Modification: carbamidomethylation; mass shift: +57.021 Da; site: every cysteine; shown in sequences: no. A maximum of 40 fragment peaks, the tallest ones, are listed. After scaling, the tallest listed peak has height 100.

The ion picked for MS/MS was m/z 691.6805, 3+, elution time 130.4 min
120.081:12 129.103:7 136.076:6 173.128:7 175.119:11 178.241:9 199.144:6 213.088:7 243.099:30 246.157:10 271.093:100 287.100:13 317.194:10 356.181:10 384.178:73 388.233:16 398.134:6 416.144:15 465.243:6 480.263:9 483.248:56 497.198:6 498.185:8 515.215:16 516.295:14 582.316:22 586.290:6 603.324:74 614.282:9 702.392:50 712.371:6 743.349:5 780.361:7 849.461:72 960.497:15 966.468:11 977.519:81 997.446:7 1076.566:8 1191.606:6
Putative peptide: [Delta:H(2)C(2)]-DEIVVEGNDVQFVSQAAAR, 0.90
Intensity explained: 85%
Backbone bonds with an ion: 15 of 18
Taxon: Caenorhabditis elegans
Neutral mass: 2072.020 Da
Order taken from the database: D1-E2, E6-N8
Peak identities:
120.081	immonium F
175.119	y1
199.144	int(VV)
243.099	a2
246.157	y2
271.093	b2
287.100	int(GND)
317.194	y3
356.181	a3
384.178	b3
388.233	y4
416.144	int(EGND)
480.263	y9-H2O^2
483.248	b4
516.295	y5
582.316	b5
586.290	y6-NH3
603.324	y6
702.392	y7
849.461	y8
960.497	y9-NH3
977.519	y9
997.446	b9
1191.606	y11

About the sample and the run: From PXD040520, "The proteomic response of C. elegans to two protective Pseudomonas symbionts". The origin of the sample is Caenorhabditis elegans. Sample conditions: material: whole body; genotype: wild type; treatment: Escherichia coli OP50 (control); time: 12 h post L4 (young adult); medium: peptone-free medium plates. Enzyme used for proteolysis: trypsin. The measurements used Orbitrap Fusion Lumos as the mass spectrometer and HCD for fragmentation.